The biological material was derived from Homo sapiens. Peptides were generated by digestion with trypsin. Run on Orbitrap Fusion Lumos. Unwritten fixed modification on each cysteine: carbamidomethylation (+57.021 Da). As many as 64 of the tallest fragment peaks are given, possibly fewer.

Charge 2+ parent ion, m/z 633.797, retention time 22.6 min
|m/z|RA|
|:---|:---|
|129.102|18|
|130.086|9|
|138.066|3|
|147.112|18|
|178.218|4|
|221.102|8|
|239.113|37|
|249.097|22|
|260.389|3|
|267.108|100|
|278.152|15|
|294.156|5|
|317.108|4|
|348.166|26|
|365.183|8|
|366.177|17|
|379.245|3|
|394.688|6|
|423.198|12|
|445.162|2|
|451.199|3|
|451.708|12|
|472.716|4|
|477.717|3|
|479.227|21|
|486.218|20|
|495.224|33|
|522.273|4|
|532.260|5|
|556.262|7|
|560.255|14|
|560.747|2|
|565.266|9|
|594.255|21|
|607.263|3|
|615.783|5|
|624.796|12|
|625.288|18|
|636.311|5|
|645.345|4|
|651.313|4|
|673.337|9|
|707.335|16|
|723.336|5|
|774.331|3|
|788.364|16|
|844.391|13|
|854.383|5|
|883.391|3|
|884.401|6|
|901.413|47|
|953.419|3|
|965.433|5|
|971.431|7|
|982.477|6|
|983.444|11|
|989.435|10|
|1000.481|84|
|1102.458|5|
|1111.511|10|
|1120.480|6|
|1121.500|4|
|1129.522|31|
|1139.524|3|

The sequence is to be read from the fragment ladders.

In neutral form, the 2+ precursor at m/z 633.797 has a mass of 1265.579 Da.

y-ion series, C-terminus onward, starting at 19.018 (water plus a proton):
y1 147.112: +128.094 = K
y2 278.152: +131.040 = M
y3 365.183: +87.031 = S
y4 479.227: +114.044 = N
y5 594.255: +115.028 = D
y6 707.335: +113.080 = L/I
y7 844.391: +137.056 = H
y8 901.413: +57.022 = G
y9 1000.481: +99.068 = V
y10 1129.522: +129.041 = E
Last y -> MH+ (whole peptide): 137.06 = H

b series, N-terminal residue first, counted from a proton (1.007):
b2 267.108: +266.101 = a gap (could be E + H, in either order)
b3 366.177: +99.069 = V
b4 423.198: +57.021 = G
b5 560.255: +137.057 = H
b6 673.337: +113.082 = L/I
b7 788.364: +115.027 = D
b9 989.435: +201.071 = a gap (could be N + S, in either order)
b10 1120.480: +131.045 = M
Remaining mass between the last b ion and MH+ - H2O: 128.10 = K

Matched to HEVGHIDNSMK, 1265.582 Da calc. Telling L from I takes more than these masses.

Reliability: almost certain, 99%
Annotated peaks: 129.102 = y_1-H2O; 130.086 = y_1-NH3; 147.112 = y_1; 239.113 = a_2; 249.097 = b_2-H2O; 267.108 = b_2; 278.152 = y_2; 294.156 = int(VGH); 317.108 = int(DNS); 348.166 = b_3-H2O; 365.183 = y_3; 366.177 = b_3; 394.688 = b_7^2; 423.198 = b_4; 451.708 = b_8^2; 479.227 = y_4; 486.218 = b_9-H2O^2; 495.224 = b_9^2; 532.260 = a_5; 556.262 = y_10-H2O^2; 560.255 = b_5; 560.747 = b_10^2; 565.266 = y_10^2; 594.255 = y_5; 624.796 = precursor-H2O^2; 625.288 = precursor-NH3^2; 645.345 = a_6; 673.337 = b_6; 707.335 = y_6; 788.364 = b_7; 844.391 = y_7; 884.401 = b_8-H2O; 901.413 = y_8; 971.431 = b_9-H2O; 982.477 = y_9-H2O; 983.444 = y_9-NH3; 989.435 = b_9; 1000.481 = y_9; 1102.458 = b_10-H2O; 1111.511 = y_10-H2O; 1120.480 = b_10; 1129.522 = y_10